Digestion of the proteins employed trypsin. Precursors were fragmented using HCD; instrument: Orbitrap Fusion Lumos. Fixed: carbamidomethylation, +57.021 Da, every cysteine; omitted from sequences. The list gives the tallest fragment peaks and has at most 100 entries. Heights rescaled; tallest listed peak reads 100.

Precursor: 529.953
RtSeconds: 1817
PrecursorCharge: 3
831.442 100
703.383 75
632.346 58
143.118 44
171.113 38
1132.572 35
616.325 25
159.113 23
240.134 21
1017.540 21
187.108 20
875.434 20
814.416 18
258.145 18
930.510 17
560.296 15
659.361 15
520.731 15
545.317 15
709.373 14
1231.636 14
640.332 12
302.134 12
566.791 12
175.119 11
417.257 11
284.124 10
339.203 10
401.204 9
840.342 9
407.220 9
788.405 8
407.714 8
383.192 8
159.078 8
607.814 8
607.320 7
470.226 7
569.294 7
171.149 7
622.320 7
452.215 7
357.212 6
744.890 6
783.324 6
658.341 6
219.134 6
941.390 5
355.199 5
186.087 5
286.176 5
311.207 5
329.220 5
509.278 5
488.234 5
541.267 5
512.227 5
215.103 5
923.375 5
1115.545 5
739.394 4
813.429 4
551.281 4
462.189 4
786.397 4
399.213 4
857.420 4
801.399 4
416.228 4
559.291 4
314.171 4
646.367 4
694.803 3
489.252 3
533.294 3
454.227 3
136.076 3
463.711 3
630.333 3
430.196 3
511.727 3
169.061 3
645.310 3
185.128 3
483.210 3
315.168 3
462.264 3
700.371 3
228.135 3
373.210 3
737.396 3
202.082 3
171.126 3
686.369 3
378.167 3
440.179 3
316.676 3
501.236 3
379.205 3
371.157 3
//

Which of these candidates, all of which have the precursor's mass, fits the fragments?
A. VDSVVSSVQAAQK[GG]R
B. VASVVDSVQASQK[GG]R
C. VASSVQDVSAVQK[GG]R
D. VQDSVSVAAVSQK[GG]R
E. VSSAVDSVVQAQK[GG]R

B, which is VASVVDSVQASQK[GG]R. Matched b and y ions per candidate: 7 for A, 21 for B, 8 for C, 10 for D and 5 for E.

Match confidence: secure
Matched peaks: 831.442 is y6 | 703.383 is y5 | 632.346 is y4 | 143.118 is a2 | 171.113 is b2 | 1132.572 is y9 | 616.325 is y10++ | 159.113 is internal SV-CO | 240.134 is b3-H2O | 1017.540 is y8 | 187.108 is internal SV | 814.416 is y6-NH3 | 258.145 is b3 | 930.510 is y7 | 545.317 is y3 | 709.373 is y12++ | 1231.636 is y10 | 640.332 is b7-H2O | 302.134 is internal VDS | 566.791 is y9++ | 175.119 is y1 | 417.257 is y2 | 284.124 is internal VDS-H2O | 339.203 is b4-H2O | 401.204 is internal SVVD | 407.220 is y6-H2O++ | 407.714 is y6-NH3++ | 159.078 is internal AS | 607.814 is y10-NH3++ | 607.320 is y10-H2O++ | 357.212 is b4 | 744.890 is y13++ | 658.341 is b7 | 286.176 is internal SVV | 329.220 is a4 | 509.278 is y8++ | 215.103 is internal VD | 1115.545 is y9-NH3 | 739.394 is b8-H2O | 813.429 is y6-H2O | 416.228 is y6++ | 314.171 is internal VVD | 430.196 is internal DSVQ | 315.168 is internal SVQ | 700.371 is y12-H2O++ | 228.135 is internal VQ | 316.676 is y4++
Apparently also in the isolation window: ANSEVAQWR (2+), giving 186.087 is b2 | 560.296 is y4 | 659.361 is y5 | 788.405 is y6 | 875.434 is y7